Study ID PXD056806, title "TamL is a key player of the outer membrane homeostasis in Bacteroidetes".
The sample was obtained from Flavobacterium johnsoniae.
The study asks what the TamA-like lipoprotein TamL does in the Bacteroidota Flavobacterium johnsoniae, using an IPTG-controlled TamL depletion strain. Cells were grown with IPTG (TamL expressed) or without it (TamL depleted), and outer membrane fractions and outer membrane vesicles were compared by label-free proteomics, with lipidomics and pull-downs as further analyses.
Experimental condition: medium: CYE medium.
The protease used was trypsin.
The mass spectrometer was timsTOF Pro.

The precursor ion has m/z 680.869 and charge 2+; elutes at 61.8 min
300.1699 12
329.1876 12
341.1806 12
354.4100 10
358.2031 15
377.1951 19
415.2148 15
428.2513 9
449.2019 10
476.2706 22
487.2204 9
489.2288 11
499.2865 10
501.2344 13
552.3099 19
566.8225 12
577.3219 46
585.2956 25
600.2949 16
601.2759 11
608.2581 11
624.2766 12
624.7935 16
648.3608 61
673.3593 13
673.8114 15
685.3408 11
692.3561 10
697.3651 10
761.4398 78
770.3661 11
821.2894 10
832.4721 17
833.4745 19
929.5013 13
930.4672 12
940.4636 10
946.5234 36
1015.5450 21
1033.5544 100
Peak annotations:
* 476.27 = y4
* 577.32 = y5
* 648.36 = y6
* 761.44 = y7
* 832.47 = y8
* 946.52 = y9
* 1033.55 = y10
* 566.82 = y11++
* 415.21 = b4
* 600.29 = b6
* 929.50 = y9-NH3
* 1015.55 = y10-H2O
Best candidate: IDVSNALATVETK (confidence 0.99)
PTMs: none; Calculated monoisotopic mass: 1359.7246 Da; Bond coverage: 8 of 12; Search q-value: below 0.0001; Measured neutral mass: 1359.723 Da; Residues the ladder does not order: I1-D2, V10-K13